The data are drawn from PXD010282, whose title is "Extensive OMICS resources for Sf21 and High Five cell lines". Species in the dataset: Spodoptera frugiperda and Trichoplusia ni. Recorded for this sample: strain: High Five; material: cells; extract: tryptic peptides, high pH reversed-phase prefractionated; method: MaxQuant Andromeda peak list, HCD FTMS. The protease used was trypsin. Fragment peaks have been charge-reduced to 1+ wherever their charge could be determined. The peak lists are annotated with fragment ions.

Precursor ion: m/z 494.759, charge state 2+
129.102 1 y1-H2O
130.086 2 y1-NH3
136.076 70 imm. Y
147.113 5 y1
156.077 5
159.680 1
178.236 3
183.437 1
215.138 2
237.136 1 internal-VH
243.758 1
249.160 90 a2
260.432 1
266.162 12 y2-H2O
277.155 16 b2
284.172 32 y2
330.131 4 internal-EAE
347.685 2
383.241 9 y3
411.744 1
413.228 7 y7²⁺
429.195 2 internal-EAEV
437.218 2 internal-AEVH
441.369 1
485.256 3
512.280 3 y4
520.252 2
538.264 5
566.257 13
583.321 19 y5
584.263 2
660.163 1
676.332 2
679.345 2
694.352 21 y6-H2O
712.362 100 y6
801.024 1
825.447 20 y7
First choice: YIEAEVHK, probability 0.99
PTMs: none
Chemical formula: C45H69N11O14
Explained intensity: 89%
Bonds covered: 7 of 7
Measured neutral mass: 987.503 Da